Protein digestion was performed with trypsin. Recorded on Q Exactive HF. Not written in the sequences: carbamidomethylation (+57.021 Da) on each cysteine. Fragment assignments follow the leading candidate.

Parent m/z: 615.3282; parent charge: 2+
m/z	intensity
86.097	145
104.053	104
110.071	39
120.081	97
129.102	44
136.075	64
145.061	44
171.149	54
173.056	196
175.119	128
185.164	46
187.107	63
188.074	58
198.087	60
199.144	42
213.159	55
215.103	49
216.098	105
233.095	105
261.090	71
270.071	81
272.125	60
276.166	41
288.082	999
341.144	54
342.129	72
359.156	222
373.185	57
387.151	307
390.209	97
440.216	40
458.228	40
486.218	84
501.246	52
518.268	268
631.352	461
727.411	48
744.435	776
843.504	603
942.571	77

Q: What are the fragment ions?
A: y1 +R = 175.119; y2 +T = 276.166; y3 +N = 390.209; y4 +Q = 518.268; y5 +L = 631.352; y6 +L = 744.435; y7 +V = 843.504; y8 +V = 942.571; b2 +DG = 173.056; b3 +D = 288.082; b4 +V = 387.151; b5 +V = 486.218; y3-NH3 = 373.185; y4-NH3 = 501.246; y6-NH3 = 727.411; b3-H2O = 270.071; a2 = 145.061; a4 = 359.156; internal VV-CO = 171.149; internal VL-CO = 185.164; internal DV-CO = 187.107; internal NT-H2O = 198.087; internal VV = 199.144; internal VL = 213.159; internal DV = 215.103; internal NT = 216.098; internal GDV = 272.125; immonium L/I = 86.097

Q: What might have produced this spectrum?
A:
  DGDVVLLQNTR	near certain, 99%

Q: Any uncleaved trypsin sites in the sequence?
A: Zero.

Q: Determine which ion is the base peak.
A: At m/z 288.082: b3, corresponding to the first 3 residues (DGD), charge 1+.

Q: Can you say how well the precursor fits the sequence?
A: The theoretical m/z is 615.3279, which gives an error of +0.6 ppm.